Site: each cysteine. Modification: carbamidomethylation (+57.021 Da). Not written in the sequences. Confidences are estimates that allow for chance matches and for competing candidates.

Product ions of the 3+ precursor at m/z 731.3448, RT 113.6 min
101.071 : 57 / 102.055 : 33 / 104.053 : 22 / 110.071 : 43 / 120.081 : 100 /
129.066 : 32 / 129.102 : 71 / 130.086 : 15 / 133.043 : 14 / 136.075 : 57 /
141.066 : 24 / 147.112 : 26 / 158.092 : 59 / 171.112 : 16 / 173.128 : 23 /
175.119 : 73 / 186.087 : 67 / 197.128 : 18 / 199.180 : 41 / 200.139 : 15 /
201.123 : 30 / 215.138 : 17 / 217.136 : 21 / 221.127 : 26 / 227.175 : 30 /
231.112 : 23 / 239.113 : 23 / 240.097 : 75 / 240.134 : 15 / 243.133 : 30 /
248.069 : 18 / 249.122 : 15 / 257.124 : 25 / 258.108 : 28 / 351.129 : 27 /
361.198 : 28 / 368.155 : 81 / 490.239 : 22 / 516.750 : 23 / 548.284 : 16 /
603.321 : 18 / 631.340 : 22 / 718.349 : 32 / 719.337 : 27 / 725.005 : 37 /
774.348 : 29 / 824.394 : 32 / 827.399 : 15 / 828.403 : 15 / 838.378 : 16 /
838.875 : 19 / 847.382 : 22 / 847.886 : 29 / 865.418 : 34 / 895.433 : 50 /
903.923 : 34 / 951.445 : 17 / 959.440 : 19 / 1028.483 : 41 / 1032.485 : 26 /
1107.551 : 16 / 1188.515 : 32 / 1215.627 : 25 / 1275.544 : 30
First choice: QQQLEQEQFHAFEEMIR as its M+1 isotope
Confidence: highly likely, 90%
Chemical formula: C95H143N27O31S; Bonds covered: 8 of 16; Residues whose order the peaks leave open: E5-F9, F12-E13, E14-I16
Peak assignments: 120.081 -> immonium F, 368.155 -> b3-NH3, 240.097 -> b2-NH3, 175.119 -> y1, 158.092 -> y1-NH3, 101.071 -> a1, 895.433 -> y7, 110.071 -> immonium H, 725.005 -> p-H2O+++, 903.923 -> y14++, 102.055 -> immonium E, 824.394 -> y6, 243.133 -> int LE, 774.348 -> y12-NH3++, 847.886 -> y13++ isotope, 258.108 -> int EQ, 1032.485 -> y8, 257.124 -> b2, 239.113 -> b2-H2O, 516.750 -> y8++, 847.382 -> y13++, 104.053 -> immonium M, 959.440 -> y15-NH3++, 838.875 -> y13-NH3++, 215.138 -> int LE-CO, 548.284 -> y4, 838.378 -> y13-H2O++

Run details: The specimen is from Homo sapiens. Sample conditions: method: strong cation exchange fractionation; extract: strong cation exchange peptide fraction; fraction: SCX fraction 5. For digestion, trypsin was used. The fragments were produced by HCD.